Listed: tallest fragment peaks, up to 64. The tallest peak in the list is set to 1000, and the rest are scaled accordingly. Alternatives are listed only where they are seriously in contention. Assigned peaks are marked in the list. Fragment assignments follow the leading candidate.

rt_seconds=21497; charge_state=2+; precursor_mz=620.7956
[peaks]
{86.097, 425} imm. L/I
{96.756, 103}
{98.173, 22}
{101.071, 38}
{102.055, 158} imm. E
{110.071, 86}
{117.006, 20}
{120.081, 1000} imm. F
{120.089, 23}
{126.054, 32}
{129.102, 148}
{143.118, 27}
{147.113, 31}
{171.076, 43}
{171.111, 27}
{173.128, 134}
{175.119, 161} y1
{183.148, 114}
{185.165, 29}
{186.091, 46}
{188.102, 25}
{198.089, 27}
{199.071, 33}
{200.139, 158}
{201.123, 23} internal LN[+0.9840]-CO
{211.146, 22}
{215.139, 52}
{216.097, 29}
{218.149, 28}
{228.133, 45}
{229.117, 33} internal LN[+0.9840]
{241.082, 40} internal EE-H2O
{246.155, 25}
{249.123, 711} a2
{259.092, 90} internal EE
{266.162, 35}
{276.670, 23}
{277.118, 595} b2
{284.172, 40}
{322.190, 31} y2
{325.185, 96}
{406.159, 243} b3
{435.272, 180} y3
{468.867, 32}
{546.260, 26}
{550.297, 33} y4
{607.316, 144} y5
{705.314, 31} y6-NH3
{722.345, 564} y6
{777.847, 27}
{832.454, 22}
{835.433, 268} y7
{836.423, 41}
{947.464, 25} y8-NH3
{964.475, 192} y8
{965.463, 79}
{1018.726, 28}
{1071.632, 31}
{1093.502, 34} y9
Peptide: FEELN[+0.9840]GDLFR, 99%
PTMs: deamidation on N5; Theoretical neutral mass: 1239.5772 Da; Share of listed intensity explained: 73%; Bond coverage: 9 of 9; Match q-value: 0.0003; Neutral mass: 1239.577 Da; Residues whose order the peaks leave open: none

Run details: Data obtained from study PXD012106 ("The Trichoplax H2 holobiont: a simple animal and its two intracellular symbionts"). The sample is from Trichoplax sp. H2. The sample: material: whole animals. Digestion of the proteins employed trypsin. Acquisition details: instrument Q Exactive, fragmentation HCD.